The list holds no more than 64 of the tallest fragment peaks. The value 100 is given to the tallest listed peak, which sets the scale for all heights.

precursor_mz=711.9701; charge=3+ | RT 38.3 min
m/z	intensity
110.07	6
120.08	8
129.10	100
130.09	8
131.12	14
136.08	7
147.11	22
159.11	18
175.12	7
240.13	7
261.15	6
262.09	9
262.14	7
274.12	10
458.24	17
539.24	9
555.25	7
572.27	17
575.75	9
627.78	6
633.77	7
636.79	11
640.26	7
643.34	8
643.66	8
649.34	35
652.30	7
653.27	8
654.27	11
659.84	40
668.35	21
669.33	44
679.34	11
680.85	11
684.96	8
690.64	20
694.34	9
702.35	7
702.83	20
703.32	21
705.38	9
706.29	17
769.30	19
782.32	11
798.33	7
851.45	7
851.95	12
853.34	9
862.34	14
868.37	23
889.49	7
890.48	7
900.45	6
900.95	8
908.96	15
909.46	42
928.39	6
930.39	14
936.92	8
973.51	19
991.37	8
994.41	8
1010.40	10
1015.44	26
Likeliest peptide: M[+15.9949]NNQDKDEKFVDDNYDK
Est. probability: 99%
PTMs: oxidation on M1
Monoisotopic mass: 2132.8957 Da
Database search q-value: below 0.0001
Protein: Trigger factor (tig, A0A414ZV32)
Location: 332-348
Species: Bacteroides intestinalis
Precursor neutral mass: 2132.888 Da
Stretches of unproven order: M1-N2, N3-D7, N14-Y15
Fragment assignments:
mz,ion
147.11,y1
262.14,y2
539.24,y4
654.27,y5
769.30,y6
868.37,y7
1015.44,y8
572.27,y9²⁺
636.79,y10²⁺
936.92,y15²⁺
262.09,b2
862.34,b7
991.37,b8
633.77,b10²⁺
798.33,b13²⁺
994.41,b16²⁺
129.10,y1-H2O
130.09,y1-NH3
627.78,y10-H2O²⁺
928.39,b15-NH3²⁺
690.64,precursor-CH4SO³⁺
706.29,precursor-NH3³⁺
120.08,Imm-F
136.08,Imm-Y

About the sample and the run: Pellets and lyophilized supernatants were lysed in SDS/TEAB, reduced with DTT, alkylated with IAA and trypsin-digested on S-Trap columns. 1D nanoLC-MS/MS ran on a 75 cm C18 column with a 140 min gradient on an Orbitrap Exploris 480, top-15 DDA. Digested with trypsin. Mass spectrometer: Orbitrap Exploris 480. Fragmentation method: HCD.